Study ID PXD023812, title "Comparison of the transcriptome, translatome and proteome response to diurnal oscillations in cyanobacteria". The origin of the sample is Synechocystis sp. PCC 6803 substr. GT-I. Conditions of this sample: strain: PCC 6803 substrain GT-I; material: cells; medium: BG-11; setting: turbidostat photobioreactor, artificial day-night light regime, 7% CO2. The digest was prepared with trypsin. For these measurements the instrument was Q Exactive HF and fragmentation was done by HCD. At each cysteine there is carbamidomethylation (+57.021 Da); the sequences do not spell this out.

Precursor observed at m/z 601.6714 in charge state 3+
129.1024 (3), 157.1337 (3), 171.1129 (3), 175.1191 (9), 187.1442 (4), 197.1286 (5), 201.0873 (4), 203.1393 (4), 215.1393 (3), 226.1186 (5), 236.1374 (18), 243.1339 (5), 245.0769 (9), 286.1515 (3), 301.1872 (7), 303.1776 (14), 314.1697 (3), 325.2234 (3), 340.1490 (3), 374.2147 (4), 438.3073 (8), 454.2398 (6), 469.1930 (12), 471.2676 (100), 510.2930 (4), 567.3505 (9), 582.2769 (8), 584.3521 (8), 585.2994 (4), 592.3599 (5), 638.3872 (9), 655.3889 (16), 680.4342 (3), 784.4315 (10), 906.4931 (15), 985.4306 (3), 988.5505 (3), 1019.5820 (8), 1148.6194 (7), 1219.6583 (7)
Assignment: (pyro)-QIDEIKPVLEAIPQAR
How sure: near certain
Competing matches: -
Monoisotopic mass: 1801.9938 Da
Mass error: -0.8 ppm
Explained intensity: 78%
From protein: Slr0384 protein (slr0384, Q55598)
Labelled peaks:
y4: 471.27
y4²⁺: 236.14
y6: 655.39
b8: 906.49
b4: 469.19
y7: 784.43
int DE: 245.08
y1: 175.12
b9: 1019.58
b5: 582.28
int IKPV: 438.31
y5: 584.35
b10: 1148.62
b11: 1219.66
y4-NH3: 454.24
a2: 197.13
int PQ: 226.12
int EI: 243.13
y3: 374.21
int EA: 201.09
b9²⁺: 510.29
int EI-CO: 215.14
int LEA: 314.17
int KPV: 325.22
b3: 340.15